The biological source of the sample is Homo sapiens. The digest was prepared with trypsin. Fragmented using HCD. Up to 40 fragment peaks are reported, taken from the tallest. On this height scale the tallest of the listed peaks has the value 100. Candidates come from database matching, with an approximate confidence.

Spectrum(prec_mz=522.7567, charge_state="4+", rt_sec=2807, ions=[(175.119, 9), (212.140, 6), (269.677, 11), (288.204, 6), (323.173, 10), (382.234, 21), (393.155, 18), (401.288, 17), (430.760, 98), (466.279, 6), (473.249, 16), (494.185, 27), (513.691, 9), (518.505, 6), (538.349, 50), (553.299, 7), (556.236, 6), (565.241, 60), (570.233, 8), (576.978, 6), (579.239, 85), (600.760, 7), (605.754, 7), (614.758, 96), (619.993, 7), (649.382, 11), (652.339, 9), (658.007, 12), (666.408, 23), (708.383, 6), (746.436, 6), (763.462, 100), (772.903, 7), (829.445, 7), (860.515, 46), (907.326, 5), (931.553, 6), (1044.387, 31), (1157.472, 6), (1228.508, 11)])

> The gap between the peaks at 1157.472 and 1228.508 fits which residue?
The residue mass of alanine (A) is 71.037, which matches the gap of 71.036.

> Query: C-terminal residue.
R (arginine).

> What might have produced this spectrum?
HERC[+57.0215]SDSDGLAPPQHLIR
Confidence in the match: 0.99

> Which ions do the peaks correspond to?
y1	175.12
y4(2+)	269.68
y2	288.20
int. PPQ	323.17
y6(2+)	382.23
b6(2+)	393.16
y3	401.29
y7(2+)	430.76
y8(2+)	466.28
b8(2+)	494.19
b9-H2O(2+)	513.69
precursor-NH3(4+)	518.51
y4	538.35
b10-H2O(2+)	570.23
b10(2+)	579.24
b11-H2O(2+)	605.75
b11(2+)	614.76
y5-NH3	649.38
y5	666.41
y6-NH3	746.44
y6	763.46
y7	860.52
y8	931.55
b9	1044.39
b10	1157.47
b11	1228.51

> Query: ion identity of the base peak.
m/z 763.462 corresponds to y6, i.e. the last 6 residues (PQHLIR), charge 1+.

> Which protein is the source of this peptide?
Cellular tumor antigen p53 (TP53, P04637), residues 179 to 196.